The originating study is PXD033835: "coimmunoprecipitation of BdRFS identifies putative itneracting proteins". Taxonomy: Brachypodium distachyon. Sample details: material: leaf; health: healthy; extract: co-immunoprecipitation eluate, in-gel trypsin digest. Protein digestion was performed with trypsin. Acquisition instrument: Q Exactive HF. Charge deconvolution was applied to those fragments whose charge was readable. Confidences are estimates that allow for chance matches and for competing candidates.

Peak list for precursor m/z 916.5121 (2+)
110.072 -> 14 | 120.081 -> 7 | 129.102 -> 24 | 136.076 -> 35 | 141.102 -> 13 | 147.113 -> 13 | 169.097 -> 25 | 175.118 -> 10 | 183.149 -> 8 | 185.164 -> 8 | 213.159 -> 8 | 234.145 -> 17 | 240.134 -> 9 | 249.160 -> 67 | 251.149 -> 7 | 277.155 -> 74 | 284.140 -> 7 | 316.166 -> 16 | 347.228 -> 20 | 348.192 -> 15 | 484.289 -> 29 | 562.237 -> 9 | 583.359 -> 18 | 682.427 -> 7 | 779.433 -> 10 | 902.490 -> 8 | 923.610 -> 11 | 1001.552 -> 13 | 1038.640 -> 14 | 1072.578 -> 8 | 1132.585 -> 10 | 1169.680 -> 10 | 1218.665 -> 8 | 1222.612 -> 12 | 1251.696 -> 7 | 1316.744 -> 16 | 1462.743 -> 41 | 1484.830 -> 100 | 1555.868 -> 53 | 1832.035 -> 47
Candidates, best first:
1. YIAPAFMDKLVVHLSK (prob. 99%)
PTMs: none | Formula: C87H138N20O21S | Share of listed intensity explained: 78% | Bonds covered: 12 of 15 | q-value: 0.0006 | Source protein: Ribulose bisphosphate carboxylase/oxygenase activase, chloroplastic (LOC100836073, I1IJ15) | Protein positions: 123-138 | Organism: Brachypodium distachyon | Stretches of unproven order: Y1-I2, P4-A5, K9-L10
Annotation: {"147.113": "y1", "234.145": "y2", "347.228": "y3", "484.289": "y4", "583.359": "y5", "682.427": "y6", "923.610": "y8", "1038.640": "y9", "1169.680": "y10", "1316.744": "y11", "1484.830": "y13", "1555.868": "y14", "277.155": "b2", "348.192": "b3", "129.102": "y1-H2O", "1132.585": "b10-H2O", "249.160": "a2", "141.102": "internal-AP-CO", "169.097": "internal-AP", "185.164": "internal-LV-CO", "213.159": "internal-LV", "240.134": "internal-APA", "251.149": "internal-HL", "316.166": "internal-PAF", "562.237": "internal-PAFMD", "110.072": "imm. H", "120.081": "imm. F", "136.076": "imm. Y"}